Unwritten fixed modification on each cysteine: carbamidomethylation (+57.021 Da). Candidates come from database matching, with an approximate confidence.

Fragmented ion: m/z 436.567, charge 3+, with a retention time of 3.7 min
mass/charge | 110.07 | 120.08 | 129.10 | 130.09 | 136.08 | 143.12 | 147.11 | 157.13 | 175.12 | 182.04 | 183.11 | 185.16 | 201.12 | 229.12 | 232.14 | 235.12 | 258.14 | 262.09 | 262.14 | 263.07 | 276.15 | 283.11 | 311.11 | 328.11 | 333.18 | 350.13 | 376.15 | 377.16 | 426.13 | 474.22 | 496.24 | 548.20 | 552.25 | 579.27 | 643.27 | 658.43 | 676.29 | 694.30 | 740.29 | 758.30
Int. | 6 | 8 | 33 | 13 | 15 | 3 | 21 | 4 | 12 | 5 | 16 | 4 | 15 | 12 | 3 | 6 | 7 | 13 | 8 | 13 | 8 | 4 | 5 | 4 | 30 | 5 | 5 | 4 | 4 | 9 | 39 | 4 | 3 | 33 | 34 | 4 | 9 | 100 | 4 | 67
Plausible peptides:
#1 KKTEAYLPDDK	99%
Modified residues: none
Elemental formula: C58H94N14O20
Bonds covered: 5 of 10
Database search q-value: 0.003
Measured neutral mass: 1306.679 Da
Order taken from the database: T3-L7
Assigned peaks: b2++ at 129.10, y1 at 147.11, immonium Y at 136.08, y1-NH3 at 130.09, y4 at 474.22, y2 at 262.14, y3 at 377.16

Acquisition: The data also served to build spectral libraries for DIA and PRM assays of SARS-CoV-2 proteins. Proteolytic enzyme: trypsin. For these measurements the instrument was Orbitrap Fusion Lumos.